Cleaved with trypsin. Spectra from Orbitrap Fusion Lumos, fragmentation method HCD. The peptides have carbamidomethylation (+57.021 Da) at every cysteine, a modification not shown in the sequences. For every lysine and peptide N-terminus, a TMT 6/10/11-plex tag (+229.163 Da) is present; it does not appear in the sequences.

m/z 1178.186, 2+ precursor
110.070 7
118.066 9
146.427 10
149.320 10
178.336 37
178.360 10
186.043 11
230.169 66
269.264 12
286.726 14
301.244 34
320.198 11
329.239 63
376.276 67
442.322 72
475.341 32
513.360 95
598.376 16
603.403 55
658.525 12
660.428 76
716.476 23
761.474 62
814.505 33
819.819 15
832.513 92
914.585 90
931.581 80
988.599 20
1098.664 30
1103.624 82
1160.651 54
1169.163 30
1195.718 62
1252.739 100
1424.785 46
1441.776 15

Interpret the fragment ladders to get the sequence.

For precursor m/z 1178.186 and charge 2+: neutral mass 2354.357 Da.

The y series is read from the C-terminus and starts from water plus a proton (19.018):
y1 376.276: +357.258 = K(+229.16)
y2 475.341: +99.065 = V
y3 603.403: +128.062 = Q
y4 716.476: +113.073 = L/I
y6 914.585: +198.109 = a gap, perhaps P + T
y8 1098.664: +184.079 = a gap, perhaps P + S
y9 1195.718: +97.054 = P
y10 1252.739: +57.021 = G
y12 1424.785: +172.046 = a gap, perhaps D + G
Difference between MH+ and the last y ion: 930.58 = residues not identified by this step

b-ion ladder, read starting at the N-terminus, from a single proton (1.007):
b1 329.239: +328.232 = V with the terminal +229.16
b2 442.322: +113.083 = L/I
b3 513.360: +71.038 = A
b4 660.428: +147.068 = F
b5 761.474: +101.046 = T
b6 832.513: +71.039 = A
b7 931.581: +99.068 = V
b8 988.599: +57.018 = G
b9 1103.624: +115.025 = D
b10 1160.651: +57.027 = G
b 1441.776: +281.125 = residues not identified by this step

Reading, N- to C-terminus: VLAFTAVGDGP(184.079 Da)(198.109 Da)LQVK (unresolved stretches are given as masses). I and L are not distinguished.

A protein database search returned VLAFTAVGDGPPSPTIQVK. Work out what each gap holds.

PS weighs 184.085, for the gap of 184.079.
PT weighs 198.100, for the gap of 198.109.
The whole peptide comes to 2354.362 Da, against 2354.357 measured.

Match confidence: high
Labelled peaks: 230.169 (tag ion); 301.244 (a1); 329.239 (b1); 376.276 (y1); 442.322 (b2); 475.341 (y2); 513.360 (b3); 603.403 (y3); 660.428 (b4); 716.476 (y4); 761.474 (b5); 814.505 (b6-H2O); 832.513 (b6); 914.585 (y6); 931.581 (b7); 988.599 (b8); 1098.664 (y8); 1103.624 (b9); 1160.651 (b10); 1169.163 (precursor-H2O 2+); 1195.718 (y9); 1252.739 (y10); 1424.785 (y12); 1441.776 (b13)